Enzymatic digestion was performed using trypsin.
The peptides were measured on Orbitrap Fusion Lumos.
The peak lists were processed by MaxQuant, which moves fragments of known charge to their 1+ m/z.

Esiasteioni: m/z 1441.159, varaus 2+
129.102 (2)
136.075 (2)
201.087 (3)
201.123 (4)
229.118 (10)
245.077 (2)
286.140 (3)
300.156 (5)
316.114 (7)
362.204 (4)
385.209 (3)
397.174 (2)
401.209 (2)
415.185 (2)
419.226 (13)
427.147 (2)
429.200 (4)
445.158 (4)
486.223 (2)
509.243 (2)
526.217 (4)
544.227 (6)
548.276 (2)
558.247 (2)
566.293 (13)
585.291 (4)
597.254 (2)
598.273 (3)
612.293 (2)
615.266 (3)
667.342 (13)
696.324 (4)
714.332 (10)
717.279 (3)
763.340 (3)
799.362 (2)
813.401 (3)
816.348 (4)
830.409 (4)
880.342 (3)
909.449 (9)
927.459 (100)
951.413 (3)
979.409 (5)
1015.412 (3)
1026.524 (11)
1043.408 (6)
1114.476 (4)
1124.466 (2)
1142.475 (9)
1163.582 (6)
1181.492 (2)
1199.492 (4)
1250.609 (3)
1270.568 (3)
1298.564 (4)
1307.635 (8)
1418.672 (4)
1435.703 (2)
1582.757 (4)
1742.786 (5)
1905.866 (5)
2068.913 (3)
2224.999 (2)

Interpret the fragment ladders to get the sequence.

A neutral mass of 2880.303 Da follows from the precursor at m/z 1441.159 with charge 2+.

From the C-terminus, the y series, with water plus one proton (19.018) as its origin:
y 362.204: +343.186 = a gap that this step does not resolve
y 419.226: +57.022 = G
y 566.293: +147.067 = F
y 667.342: +101.049 = T
y 830.409: +163.067 = Y
y 927.459: +97.050 = P
y 1026.524: +99.065 = V
y 1163.582: +137.058 = H
y 1250.609: +87.027 = S
y 1307.635: +57.026 = G
y 1435.703: +128.068 = Q
y 1582.757: +147.054 = F
y 1742.786: +160.029 = C(+57.02)
y 1905.866: +163.080 = Y
y 2068.913: +163.047 = Y
y 2224.999: +156.086 = a gap that fits R, or G + V (order open)
Interval from the last y ion to the full peptide (MH+): 656.31 = a gap that this step does not resolve

From the N-terminus, the b series, with one proton (1.007) as its origin:
b2 229.118: +228.111 = a gap that fits D + L/I, or E + V, or M + P (order open)
b3 300.156: +71.038 = A
b4 429.200: +129.044 = E
b5 544.227: +115.027 = D
b7 714.332: +170.105 = a gap that fits A + V, or G + L/I (order open)
b8 813.401: +99.069 = V

b 544.227 plus y 2224.999 differs from the neutral mass plus two protons by 113.09 = L/I
b 714.332 plus y 2224.999 differs from the neutral mass plus two protons by 57.01 = G

Together the steps give <gap 228.111>AEDLGVYYC(cam)FQGSHVPYTFG<gap 343.186>, with each open stretch written as its mass. Each L may be isoleucine.

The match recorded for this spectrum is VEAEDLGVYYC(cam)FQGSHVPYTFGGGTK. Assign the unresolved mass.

228.111 = VE (calculated 228.111)
343.186 = GGTK (calculated 343.186)
Peptide mass: 2880.306 Da (calculated).

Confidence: 99%
What each peak is:
m/z 362.204: y4
m/z 419.226: y5
m/z 566.293: y6
m/z 667.342: y7
m/z 830.409: y8
m/z 927.459: y9
m/z 1026.524: y10
m/z 1163.582: y11
m/z 1250.609: y12
m/z 1307.635: y13
m/z 1435.703: y14
m/z 1582.757: y15
m/z 1742.786: y16
m/z 1905.866: y17
m/z 2068.913: y18
m/z 2224.999: y20
m/z 229.118: b2
m/z 300.156: b3
m/z 429.200: b4
m/z 544.227: b5
m/z 714.332: b7
m/z 813.401: b8
m/z 129.102: y1-H2O
m/z 401.209: y5-H2O
m/z 548.276: y6-H2O
m/z 909.449: y9-H2O
m/z 1418.672: y14-NH3
m/z 526.217: b5-H2O
m/z 696.324: b7-H2O
m/z 201.123: a2
m/z 201.087: int. EA
m/z 245.077: int. ED
m/z 286.140: int. DLG
m/z 316.114: int. AED
m/z 385.209: int. DLGV
m/z 415.185: int. EDLG
m/z 445.158: int. EAED
m/z 509.243: int. PYTF
m/z 136.075: imm Y